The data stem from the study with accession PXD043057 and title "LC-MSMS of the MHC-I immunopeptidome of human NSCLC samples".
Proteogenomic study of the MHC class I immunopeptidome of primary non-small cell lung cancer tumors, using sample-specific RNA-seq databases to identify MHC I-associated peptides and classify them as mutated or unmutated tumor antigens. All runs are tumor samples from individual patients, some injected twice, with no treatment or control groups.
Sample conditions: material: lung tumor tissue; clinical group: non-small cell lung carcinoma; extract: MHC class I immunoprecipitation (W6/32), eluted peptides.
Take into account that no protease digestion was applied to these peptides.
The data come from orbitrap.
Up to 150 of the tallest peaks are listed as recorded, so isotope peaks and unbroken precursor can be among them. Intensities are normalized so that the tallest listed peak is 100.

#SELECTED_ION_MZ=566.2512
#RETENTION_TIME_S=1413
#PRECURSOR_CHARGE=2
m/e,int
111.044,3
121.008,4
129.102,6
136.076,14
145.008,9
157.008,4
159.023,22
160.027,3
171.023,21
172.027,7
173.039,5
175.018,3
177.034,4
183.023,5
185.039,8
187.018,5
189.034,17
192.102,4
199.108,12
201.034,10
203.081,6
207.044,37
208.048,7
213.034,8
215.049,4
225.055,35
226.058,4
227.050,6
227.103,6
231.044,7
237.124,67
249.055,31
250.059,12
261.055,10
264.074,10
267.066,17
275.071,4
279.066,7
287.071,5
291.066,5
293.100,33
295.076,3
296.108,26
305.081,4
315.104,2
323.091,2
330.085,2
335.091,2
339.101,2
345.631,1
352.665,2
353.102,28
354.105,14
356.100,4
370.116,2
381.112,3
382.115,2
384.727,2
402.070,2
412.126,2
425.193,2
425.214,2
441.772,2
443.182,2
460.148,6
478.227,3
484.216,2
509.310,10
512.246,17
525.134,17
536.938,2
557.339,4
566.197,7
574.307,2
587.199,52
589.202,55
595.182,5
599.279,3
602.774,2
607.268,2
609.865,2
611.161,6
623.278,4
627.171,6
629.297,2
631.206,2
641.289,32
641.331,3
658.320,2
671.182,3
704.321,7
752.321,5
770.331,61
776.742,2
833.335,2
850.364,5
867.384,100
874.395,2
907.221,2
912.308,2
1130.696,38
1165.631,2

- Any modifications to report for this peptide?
  None to report.

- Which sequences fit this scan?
  TYPEESRSY (confidence 0.99)

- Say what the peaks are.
  y3: 425.214
y4: 512.246
y5: 641.289
y6: 770.331
y7: 867.384
y5-H2O: 623.278
y6-H2O: 752.321
y7-NH3: 850.364
y7-H2O++: 425.193
a2: 237.124
int PEESR: 599.279
Y immonium: 136.076